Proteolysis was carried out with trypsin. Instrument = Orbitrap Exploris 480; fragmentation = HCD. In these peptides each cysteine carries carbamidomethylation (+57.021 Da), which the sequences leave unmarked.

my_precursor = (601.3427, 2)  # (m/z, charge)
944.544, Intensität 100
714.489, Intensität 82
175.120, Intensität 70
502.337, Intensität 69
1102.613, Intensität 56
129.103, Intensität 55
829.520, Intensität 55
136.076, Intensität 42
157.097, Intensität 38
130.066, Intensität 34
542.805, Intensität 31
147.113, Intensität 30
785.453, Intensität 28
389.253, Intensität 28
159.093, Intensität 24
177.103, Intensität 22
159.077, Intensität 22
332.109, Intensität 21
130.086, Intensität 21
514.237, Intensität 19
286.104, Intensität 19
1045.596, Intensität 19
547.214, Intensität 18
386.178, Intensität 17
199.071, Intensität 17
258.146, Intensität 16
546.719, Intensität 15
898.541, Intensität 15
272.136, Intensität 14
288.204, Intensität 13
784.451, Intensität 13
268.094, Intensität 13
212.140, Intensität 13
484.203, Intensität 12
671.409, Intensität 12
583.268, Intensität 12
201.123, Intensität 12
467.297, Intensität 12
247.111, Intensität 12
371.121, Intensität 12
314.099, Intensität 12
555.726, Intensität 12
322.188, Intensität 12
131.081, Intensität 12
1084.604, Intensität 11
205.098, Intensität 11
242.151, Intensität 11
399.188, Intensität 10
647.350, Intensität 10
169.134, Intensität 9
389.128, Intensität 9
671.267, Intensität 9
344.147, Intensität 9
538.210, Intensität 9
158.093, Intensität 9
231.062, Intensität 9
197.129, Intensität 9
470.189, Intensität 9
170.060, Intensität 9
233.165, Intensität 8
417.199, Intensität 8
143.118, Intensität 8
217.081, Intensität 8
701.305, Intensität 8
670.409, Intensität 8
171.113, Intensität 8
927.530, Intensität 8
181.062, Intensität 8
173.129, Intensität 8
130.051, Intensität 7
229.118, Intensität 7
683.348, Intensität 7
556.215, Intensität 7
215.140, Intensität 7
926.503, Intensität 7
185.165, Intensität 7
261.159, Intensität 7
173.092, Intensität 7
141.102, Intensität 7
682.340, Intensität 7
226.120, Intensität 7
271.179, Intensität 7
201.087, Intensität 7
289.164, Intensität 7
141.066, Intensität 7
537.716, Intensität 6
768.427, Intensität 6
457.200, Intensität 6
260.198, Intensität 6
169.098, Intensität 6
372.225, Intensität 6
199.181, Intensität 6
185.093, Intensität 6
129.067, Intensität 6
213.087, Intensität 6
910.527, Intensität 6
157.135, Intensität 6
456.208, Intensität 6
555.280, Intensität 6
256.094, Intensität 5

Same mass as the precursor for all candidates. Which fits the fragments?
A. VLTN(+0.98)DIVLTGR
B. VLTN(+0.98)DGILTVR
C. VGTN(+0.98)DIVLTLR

Chosen: C (VGTN(+0.98)DIVLTLR). The b and y ions that match come to 2 for A, 2 for B and 11 for C.

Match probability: 99%
Labelled peaks: 129.103: a2, 131.081: int GT-CO, 141.066: int GT-H2O, 157.097: b2, 158.093: y1-NH3, 159.077: int GT, 175.120: y1, 197.129: int LT-H2O, 199.071: int TN(+0.98)-H2O, 201.123: int DI-CO, 215.140: int LT, 217.081: int TN(+0.98), 229.118: int DI, 231.062: int N(+0.98)D, 258.146: b3, 271.179: y2-NH3, 288.204: y2, 314.099: int TN(+0.98)D-H2O, 332.109: int TN(+0.98)D, 344.147: int N(+0.98)DI, 372.225: y3-NH3, 389.253: y3, 470.189: b5-H2O, 502.337: y4, 542.805: y10-H2O++, 583.268: b6-H2O, 682.340: b7-H2O, 714.489: y6, 829.520: y7, 944.544: y8, 1045.596: y9, 1084.604: y10-H2O, 1102.613: y10